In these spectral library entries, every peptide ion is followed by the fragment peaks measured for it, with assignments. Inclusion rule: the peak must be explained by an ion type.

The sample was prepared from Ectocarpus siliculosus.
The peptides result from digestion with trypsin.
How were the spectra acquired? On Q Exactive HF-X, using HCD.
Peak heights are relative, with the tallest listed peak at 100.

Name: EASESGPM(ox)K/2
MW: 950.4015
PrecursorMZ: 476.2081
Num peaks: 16
70.066 25 immonium P
84.045 20 immonium E-18
84.082 41 immonium K-17
102.056 42 a1
129.103 94 y1-18
130.087 28 y1-17
147.113 100 y1
173.092 38 a2
183.076 27 b2-18
201.086 18 b2
270.109 15 b3-18
391.203 17 y3
448.224 38 y4
471.258 26 y5-64
535.255 45 y5
751.329 15 y7
Estimated probability: 99%

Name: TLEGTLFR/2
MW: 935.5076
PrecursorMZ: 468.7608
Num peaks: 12
74.061 7 a1
84.045 4 immonium E-18
86.097 40 immonium L/I
102.055 5 immonium E
120.081 20 immonium F
175.119 16 y1
187.144 100 a2
197.127 5 b2-18
215.139 22 b2
322.187 4 y2
593.340 15 y5
722.383 25 y6
Estimated probability: 98%

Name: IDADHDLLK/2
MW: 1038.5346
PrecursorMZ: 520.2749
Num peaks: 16
84.081 26 immonium K-17
86.097 100 immonium L/I
110.072 12 immonium H
129.102 53 y1-18
130.086 26 y1-17
147.113 41 y1
201.123 14 a2
229.118 16 b2
260.197 15 y2
406.220 10 y7^2
463.733 14 y8^2
625.367 6 y5
667.267 12 b6
780.347 8 b7
811.434 10 y7
926.459 14 y8
Estimated probability: 99%

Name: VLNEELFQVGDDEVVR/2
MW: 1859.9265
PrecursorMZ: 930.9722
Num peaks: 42
175.119 22 y1
185.165 23 a2
213.160 19 b2
216.098 6 internal-NE-28
226.082 8 internal-NE-18
228.134 11 internal-LN
244.093 31 internal-NE
259.091 4 internal-EE
274.187 9 y2
276.135 4 internal-FQ
327.202 17 b3
355.122 5 internal-NEE-18
357.176 9 internal-LNE
372.179 5 internal-EEL
373.135 32 internal-NEE
373.253 8 y3
428.251 4 a4
456.245 12 b4
486.220 25 internal-LNEE
502.299 18 y4
557.295 5 a5
568.266 8 b5-17
582.283 5 y10^2
585.288 22 b5
617.329 23 y5
681.350 7 b6-17
698.377 10 b6
732.352 12 y6
789.374 100 y7
828.413 5 b7-17
845.438 6 b7
888.442 63 y8
973.498 6 b8
998.490 8 y9-18
999.478 19 y9-17
1016.501 46 y9
1163.569 87 y10
1276.653 40 y11
1387.673 4 y12-18
1405.696 19 y12
1534.739 9 y13
1648.791 9 y14
Estimated probability: 99%

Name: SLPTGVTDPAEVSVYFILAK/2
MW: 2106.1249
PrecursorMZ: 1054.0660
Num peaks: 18
147.113 23 y1
173.129 31 a2
201.124 25 b2
218.150 20 y2
256.130 34 internal-PTG
280.165 18 b3-18
298.175 22 b3
331.234 21 y3
355.200 47 internal-PTGV
456.241 25 b5
571.271 78 internal-PTGVTD
754.449 16 y6
940.536 19 y8
954.012 63 y18^2
1039.615 16 y9
1336.752 100 y12
1451.784 33 y13
1552.823 52 y14
Estimated probability: 99%